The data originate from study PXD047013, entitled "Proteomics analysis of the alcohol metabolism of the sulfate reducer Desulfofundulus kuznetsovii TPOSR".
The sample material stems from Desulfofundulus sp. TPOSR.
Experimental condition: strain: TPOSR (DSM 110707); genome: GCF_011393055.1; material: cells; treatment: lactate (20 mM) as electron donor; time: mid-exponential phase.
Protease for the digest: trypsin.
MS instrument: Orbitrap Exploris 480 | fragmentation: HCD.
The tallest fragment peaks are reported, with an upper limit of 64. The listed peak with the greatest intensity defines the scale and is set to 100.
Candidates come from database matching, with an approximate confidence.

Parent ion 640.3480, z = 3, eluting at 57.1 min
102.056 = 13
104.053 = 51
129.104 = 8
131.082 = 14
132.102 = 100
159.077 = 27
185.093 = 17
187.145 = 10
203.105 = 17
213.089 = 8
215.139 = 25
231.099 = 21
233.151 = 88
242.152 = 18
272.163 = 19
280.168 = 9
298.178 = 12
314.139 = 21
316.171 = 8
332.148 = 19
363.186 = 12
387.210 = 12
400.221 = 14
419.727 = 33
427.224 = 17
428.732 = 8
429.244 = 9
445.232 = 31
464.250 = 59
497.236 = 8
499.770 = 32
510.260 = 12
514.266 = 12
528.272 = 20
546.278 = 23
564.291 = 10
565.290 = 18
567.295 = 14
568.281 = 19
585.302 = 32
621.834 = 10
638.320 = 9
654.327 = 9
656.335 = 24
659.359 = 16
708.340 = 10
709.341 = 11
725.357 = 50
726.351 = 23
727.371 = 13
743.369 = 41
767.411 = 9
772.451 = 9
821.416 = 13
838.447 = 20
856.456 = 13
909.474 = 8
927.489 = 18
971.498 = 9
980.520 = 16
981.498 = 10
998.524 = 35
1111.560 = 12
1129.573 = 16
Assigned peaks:
132.102	y1 +L
233.151	y2 +T
564.291	y5 +TTE
159.077	b2 +SA
272.163	b3 +L
400.221	b4 +Q
514.266	b5 +N
585.302	b6 +A
656.335	b7 +A
743.369	b8 +S
856.456	b9 +I
927.489	b10 +A
998.524	b11 +A
1129.573	b12 +M
215.139	y2-H2O
445.232	y4-H2O
546.278	y5-H2O
659.359	y6-H2O
772.451	y7-H2O
497.236	b5-NH3
567.295	b6-H2O
568.281	b6-NH3
638.320	b7-H2O
725.357	b8-H2O
726.351	b8-NH3
838.447	b9-H2O
909.474	b10-H2O
980.520	b11-H2O
981.498	b11-NH3
1111.560	b12-H2O
131.082	a2
185.093	internal-TT-H2O
203.105	internal-TT
213.089	internal-TE-H2O
231.099	internal-TE
242.152	internal-LQ
316.171	internal-AMI
332.148	internal-TTE
387.210	internal-IAAM
102.056	imm(E)
104.053	imm(M)
Likeliest peptide: SALQNAASIAAMILTTETL
Certainty: confident, 99%
Calculated mass: 1918.0081 Da; Error: +7.3 ppm; Intensity explained: 72%; Backbone bonds with an ion: 14 of 18; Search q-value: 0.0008; Cleavage: one end was not made by the enzyme; Order not fixed by the main ion series: S1-A2, T15-E17